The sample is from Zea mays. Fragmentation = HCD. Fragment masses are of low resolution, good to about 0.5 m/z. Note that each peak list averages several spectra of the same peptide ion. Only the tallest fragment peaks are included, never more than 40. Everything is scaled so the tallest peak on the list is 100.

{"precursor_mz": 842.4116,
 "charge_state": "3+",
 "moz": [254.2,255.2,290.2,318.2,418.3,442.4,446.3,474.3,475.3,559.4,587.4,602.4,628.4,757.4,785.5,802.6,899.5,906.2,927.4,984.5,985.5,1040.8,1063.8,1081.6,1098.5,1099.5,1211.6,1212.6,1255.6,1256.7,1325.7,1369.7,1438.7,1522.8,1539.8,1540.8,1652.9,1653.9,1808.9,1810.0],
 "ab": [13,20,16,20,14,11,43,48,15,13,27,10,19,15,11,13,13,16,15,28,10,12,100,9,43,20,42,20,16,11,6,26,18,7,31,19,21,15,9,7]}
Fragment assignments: {"899.5": "y8", "1255.6": "y12", "628.4": "y12^2", "1369.7": "y13", "906.2": "y17^2", "1040.8": "y20^2", "446.3": "b5", "602.4": "b7", "254.2": "y2-H2O", "418.3": "a5", "255.2": "y2-NH3 or a4", "1256.7": "y12 iso1"}
Shortlist:
* GAPGYGVITNIINGGIEC[+57.0215]GHGTDPR: 0.90
Molecular formula: C107H169N33O36S
Monoisotopic mass: 2524.2129 Da
Intensity explained: 26%
Bonds covered: 6 of 24
Order not fixed by the main ion series: G1-Y5, G6-V7, T9-I12, G14-E17, C18-R25